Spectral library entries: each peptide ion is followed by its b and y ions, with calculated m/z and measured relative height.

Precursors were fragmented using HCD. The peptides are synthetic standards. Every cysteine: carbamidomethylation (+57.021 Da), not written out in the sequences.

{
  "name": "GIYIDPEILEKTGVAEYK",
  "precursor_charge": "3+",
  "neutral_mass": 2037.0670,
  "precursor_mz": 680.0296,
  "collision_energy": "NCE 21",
  "data": {"147.113": [2, "y1"], "171.113": [21, "b2"], "310.176": [3, "y2"], "334.176": [24, "b3"], "447.260": [6, "b4"], "510.256": [1, "y4"], "562.287": [3, "b5"], "569.311": [1, "y10^2+"], "609.324": [1, "y5"], "625.853": [1, "y11^2+"], "666.346": [1, "y6"], "738.901": [40, "y13^2+"], "767.393": [2, "y7"], "796.414": [77, "y14^2+"], "852.956": [60, "y15^2+"], "895.488": [1, "y8"], "934.488": [100, "y16^2+"], "1024.531": [1, "y9"], "1137.615": [1, "y10"]}
}

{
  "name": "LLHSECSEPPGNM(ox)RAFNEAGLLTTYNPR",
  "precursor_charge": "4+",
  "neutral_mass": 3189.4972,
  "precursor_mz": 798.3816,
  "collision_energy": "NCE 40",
  "data": {"175.119": [20, "y1"], "227.175": [4, "b2"], "272.172": [32, "y2"], "364.234": [48, "b3"], "370.673": [2, "b6^2+"], "386.215": [15, "y3"], "451.266": [11, "b4"], "549.278": [48, "y4"], "580.309": [11, "b5"], "650.326": [55, "y5"], "713.353": [3, "y19^3+"], "740.340": [13, "b6"], "751.373": [100, "y6"], "864.457": [42, "y7"], "956.414": [27, "b8"], "977.541": [4, "y8"], "1034.563": [12, "y9"], "1043.459": [3, "b18^2+"], "1107.489": [5, "b20^2+"]}
}

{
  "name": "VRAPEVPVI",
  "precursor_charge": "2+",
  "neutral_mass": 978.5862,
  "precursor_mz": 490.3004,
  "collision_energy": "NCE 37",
  "data": {"132.102": [12, "y1"], "231.170": [5, "y2"], "256.177": [3, "b2"], "277.158": [2, "b5^2+"], "326.692": [2, "b6^2+"], "327.214": [3, "b3"], "328.223": [10, "y3"], "375.219": [3, "b7^2+"], "424.267": [1, "b4"], "553.309": [87, "b5"], "652.378": [100, "b6"], "653.387": [25, "y6"], "749.430": [3, "b7"], "848.499": [10, "b8"]}
}

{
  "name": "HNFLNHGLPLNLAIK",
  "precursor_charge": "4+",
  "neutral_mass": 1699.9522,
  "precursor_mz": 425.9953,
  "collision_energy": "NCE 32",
  "data": {"147.113": [22, "y1"], "222.663": [1, "y4^2+"], "252.109": [7, "b2"], "260.197": [14, "y2"], "331.234": [17, "y3"], "382.185": [15, "b6^2+"], "399.178": [4, "b3"], "410.696": [100, "b7^2+"], "444.318": [10, "y4"], "467.238": [70, "b8^2+"], "515.765": [8, "b9^2+"], "558.361": [9, "y5"], "572.307": [4, "b10^2+"], "626.305": [9, "b5"], "820.385": [4, "b7"], "933.469": [8, "b8"]}
}

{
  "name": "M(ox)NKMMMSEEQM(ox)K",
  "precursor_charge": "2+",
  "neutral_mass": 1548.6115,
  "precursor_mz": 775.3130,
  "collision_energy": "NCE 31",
  "data": {"147.113": [31, "y1"], "262.086": [86, "b2"], "294.148": [71, "y2"], "390.181": [45, "b3"], "521.221": [41, "b4"], "767.324": [86, "y6"], "783.302": [28, "b6"], "898.365": [55, "y7"], "1029.405": [94, "y8"], "1160.445": [100, "y9"]}
}

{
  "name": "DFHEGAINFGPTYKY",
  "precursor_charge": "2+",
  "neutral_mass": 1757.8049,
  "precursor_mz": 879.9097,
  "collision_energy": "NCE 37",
  "data": {"182.081": [4, "y1"], "310.176": [51, "y2"], "400.162": [100, "b3"], "442.698": [1, "b8^2+"], "473.239": [11, "y3"], "516.233": [1, "b9^2+"], "529.204": [35, "b4"], "544.743": [2, "b10^2+"], "574.287": [2, "y4"], "586.226": [35, "b5"], "657.263": [63, "b6"], "671.340": [16, "y5"], "728.361": [15, "y6"], "748.862": [2, "y13^2+"], "770.347": [23, "b7"], "875.430": [9, "y7"], "884.390": [24, "b8"], "989.473": [8, "y8"], "1031.458": [9, "b9"], "1088.480": [12, "b10"], "1102.557": [3, "y9"], "1230.615": [6, "y11"], "1286.580": [2, "b12"], "1359.658": [2, "y12"]}
}

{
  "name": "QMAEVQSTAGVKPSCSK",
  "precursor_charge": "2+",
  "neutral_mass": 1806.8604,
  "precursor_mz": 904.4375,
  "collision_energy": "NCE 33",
  "data": {"147.113": [3, "y1"], "234.145": [7, "y2"], "260.106": [21, "b2"], "331.143": [21, "b3"], "394.175": [7, "y3"], "460.186": [24, "b4"], "481.208": [8, "y4"], "559.254": [14, "b5"], "561.285": [5, "y11^2+"], "578.260": [100, "y5"], "625.314": [5, "y12^2+"], "674.848": [8, "y13^2+"], "687.313": [3, "b6"], "706.355": [37, "y6"], "739.369": [2, "y14^2+"], "774.345": [2, "b7"], "774.888": [10, "y15^2+"], "805.424": [4, "y7"], "840.408": [6, "y16^2+"], "862.445": [31, "y8"], "875.393": [2, "b8"], "933.482": [19, "y9"], "1003.451": [3, "b10"], "1034.530": [18, "y10"], "1102.520": [4, "b11"], "1121.562": [42, "y11"], "1249.620": [29, "y12"], "1348.689": [21, "y13"], "1477.732": [10, "y14"], "1548.769": [14, "y15"]}
}

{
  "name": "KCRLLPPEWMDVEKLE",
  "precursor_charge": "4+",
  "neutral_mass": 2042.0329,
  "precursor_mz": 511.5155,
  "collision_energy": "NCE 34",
  "data": {"148.060": [45, "y1"], "261.145": [11, "y2"], "309.179": [5, "y5^2+"], "336.205": [11, "b5^2+"], "384.731": [28, "b6^2+"], "389.239": [26, "y3"], "394.215": [1, "b9^3+"], "432.213": [2, "y7^2+"], "433.257": [21, "b7^2+"], "445.234": [2, "b3"], "497.779": [100, "b8^2+"], "518.282": [37, "y4"], "558.318": [2, "b4"], "590.818": [73, "b9^2+"], "617.350": [14, "y5"], "656.339": [8, "b10^2+"], "671.402": [31, "b5"], "713.852": [10, "b11^2+"], "732.377": [33, "y6"], "768.455": [4, "b6"], "863.418": [6, "y7"], "994.550": [19, "b8"]}
}

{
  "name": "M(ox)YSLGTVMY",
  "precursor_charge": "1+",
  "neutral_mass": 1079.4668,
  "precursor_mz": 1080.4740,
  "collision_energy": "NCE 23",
  "data": {"311.106": [18, "b2"], "313.122": [6, "y2"], "398.138": [11, "b3"], "412.190": [2, "y3"], "511.222": [14, "b4"], "513.238": [2, "y4"], "568.244": [19, "b5"], "570.259": [13, "y5"], "669.291": [36, "b6"], "683.343": [25, "y6"], "768.360": [100, "b7"], "770.375": [25, "y7"], "899.400": [56, "b8"], "933.439": [1, "y8"]}
}